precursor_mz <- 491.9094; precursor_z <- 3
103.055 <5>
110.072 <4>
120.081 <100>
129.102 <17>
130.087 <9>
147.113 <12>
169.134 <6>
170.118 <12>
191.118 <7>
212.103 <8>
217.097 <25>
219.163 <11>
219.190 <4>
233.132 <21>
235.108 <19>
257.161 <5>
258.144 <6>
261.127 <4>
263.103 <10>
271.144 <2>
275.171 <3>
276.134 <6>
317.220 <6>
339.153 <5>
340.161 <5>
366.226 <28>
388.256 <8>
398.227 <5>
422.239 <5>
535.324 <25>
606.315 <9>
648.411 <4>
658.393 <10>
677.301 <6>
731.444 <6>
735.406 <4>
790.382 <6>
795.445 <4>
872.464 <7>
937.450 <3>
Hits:
1. FDPNQHEALFQK (confident)
Chemical formula: C67H96N18O20
Error: +1.0 ppm
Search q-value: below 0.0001
Organism: Drosophila melanogaster
Peak assignments:
| m/z | ion |
|---|---|
| 147.11 | y1 |
| 275.17 | y2 |
| 422.24 | y3 |
| 535.32 | y4 |
| 735.41 | y6 |
| 872.46 | y7 |
| 606.32 | y10(2+) |
| 263.10 | b2 |
| 129.10 | y1-H2O |
| 130.09 | y1-NH3 |
| 257.16 | y2-H2O |
| 258.14 | y2-NH3 |
| 235.11 | a2 |
| 212.10 | int PN |
| 276.13 | int FQ |
| 340.16 | int PNQ |
| 677.30 | int PNQHEA |
| 110.07 | immonium H |
| 120.08 | immonium F |

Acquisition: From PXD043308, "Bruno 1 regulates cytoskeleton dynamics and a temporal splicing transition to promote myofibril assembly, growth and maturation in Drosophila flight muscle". Organism(s): Drosophila melanogaster. Sample details: material: flight muscle. Peptides were generated by digestion with trypsin. Instrument: Q Exactive HF (fragmentation by HCD).